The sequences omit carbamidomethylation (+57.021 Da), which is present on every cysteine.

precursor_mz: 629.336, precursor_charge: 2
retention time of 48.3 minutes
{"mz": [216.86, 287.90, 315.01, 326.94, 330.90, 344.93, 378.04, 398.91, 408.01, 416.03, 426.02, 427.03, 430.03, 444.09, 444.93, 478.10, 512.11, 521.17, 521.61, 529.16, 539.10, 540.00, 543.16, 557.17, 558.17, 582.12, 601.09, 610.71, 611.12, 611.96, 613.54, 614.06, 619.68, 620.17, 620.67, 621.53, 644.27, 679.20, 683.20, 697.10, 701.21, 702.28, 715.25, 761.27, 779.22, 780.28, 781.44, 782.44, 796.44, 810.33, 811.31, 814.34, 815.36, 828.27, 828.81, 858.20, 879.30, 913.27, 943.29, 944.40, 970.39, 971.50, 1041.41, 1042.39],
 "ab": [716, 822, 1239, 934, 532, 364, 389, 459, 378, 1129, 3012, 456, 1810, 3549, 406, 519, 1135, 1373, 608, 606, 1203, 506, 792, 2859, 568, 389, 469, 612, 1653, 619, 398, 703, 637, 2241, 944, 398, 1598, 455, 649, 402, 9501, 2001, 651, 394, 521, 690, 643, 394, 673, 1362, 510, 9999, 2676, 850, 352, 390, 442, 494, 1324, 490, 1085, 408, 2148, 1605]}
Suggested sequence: SEAGVIGTIDPAK, probability 65% or SEAGVIGTLDPAK, probability 30%
Leucine and isoleucine cannot be told apart here.
Annotation (best match): 216.86 (b2) | 287.90 (b3) | 315.01 (y3) | 326.94 (b4-H2O) | 344.93 (b4) | 416.03 (a5) | 426.02 (b5-H2O) | 430.03 (y4) | 444.09 (b5) | 444.93 (b5 iso1) | 512.11 (y11-H2O²⁺) | 521.17 (y11²⁺) | 529.16 (a6) | 539.10 (b6-H2O) | 540.00 (b6-H2O iso1) | 543.16 (y5) | 557.17 (b6) | 558.17 (b6 iso1) | 614.06 (b7) | 620.17 (precursor-H2O²⁺) | 644.27 (y6) | 683.20 (y7-H2O) | 697.10 (b8-H2O) | 701.21 (y7) | 702.28 (y7 iso1) | 715.25 (b8) | 810.33 (b9-H2O) | 811.31 (b9-H2O iso1) | 814.34 (y8) | 815.36 (y8 iso1) | 828.27 (b9) | 943.29 (b10) | 944.40 (b10 iso1) | 970.39 (y10) | 971.50 (y10 iso1) | 1041.41 (y11) | 1042.39 (y11 iso1)

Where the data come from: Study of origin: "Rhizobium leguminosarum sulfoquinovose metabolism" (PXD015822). The biological material was derived from Rhizobium cf. leguminosarum. Experimental condition: material: whole cell lysate; treatment: sulfoquinovose. The protein sample was treated with trypsin for digestion. Peptides were fragmented with CID and the spectra were recorded on LTQ Orbitrap Elite. Fragments were measured at unit resolution, so match them within 0.5 m/z.